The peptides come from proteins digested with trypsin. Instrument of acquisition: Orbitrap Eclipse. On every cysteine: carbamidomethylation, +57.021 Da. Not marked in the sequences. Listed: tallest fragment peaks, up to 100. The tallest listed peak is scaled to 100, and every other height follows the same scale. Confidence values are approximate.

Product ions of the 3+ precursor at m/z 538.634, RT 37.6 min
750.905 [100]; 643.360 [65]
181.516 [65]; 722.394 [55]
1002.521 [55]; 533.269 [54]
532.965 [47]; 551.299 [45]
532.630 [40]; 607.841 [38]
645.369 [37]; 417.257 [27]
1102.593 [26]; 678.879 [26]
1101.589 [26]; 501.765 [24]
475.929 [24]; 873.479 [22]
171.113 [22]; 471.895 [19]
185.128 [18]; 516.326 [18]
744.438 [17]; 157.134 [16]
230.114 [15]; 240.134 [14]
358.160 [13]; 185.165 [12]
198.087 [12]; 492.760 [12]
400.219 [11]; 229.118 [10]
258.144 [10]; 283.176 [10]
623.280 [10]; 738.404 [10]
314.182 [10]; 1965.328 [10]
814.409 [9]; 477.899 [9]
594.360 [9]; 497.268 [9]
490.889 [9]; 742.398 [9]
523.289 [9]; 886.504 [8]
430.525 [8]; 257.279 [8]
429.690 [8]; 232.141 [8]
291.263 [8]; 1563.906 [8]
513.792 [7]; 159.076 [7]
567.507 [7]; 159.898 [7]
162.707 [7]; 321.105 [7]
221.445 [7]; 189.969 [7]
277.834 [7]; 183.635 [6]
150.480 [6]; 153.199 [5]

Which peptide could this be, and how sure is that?
LGSAALVEEVEVGKGR (almost certain)

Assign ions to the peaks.
750.905 → y15++
643.360 → y12++
722.394 → y14++
1002.521 → y9
532.965 → prec-H2O+++ isotope
551.299 → y10++
532.630 → prec-H2O+++
607.841 → y11++
645.369 → y6
417.257 → y4
1102.593 → y10 isotope
678.879 → y13++
1101.589 → y10
501.765 → y9++
873.479 → y8
171.113 → b2
185.128 → int AL
516.326 → y5
744.438 → y7
157.134 → int AL-CO
230.114 → int SAA
240.134 → b3-H2O
358.160 → int VEE
492.760 → y9-H2O++
400.219 → b5
229.118 → int VE
258.144 → b3
314.182 → y6-H2O++
594.360 → b7-H2O
742.398 → y15-NH3++
232.141 → y2
159.076 → int SA

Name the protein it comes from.
T-complex protein 1 subunit delta (CHLRE_05g234639v5, A0A2K3DSK9), residues 344 to 359.

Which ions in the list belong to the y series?
y2, y4, y5, y6, y7, y8, y9, y10, y11, y12, y13, y14 and y15.

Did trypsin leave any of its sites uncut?
Total missed: 1 (after K14).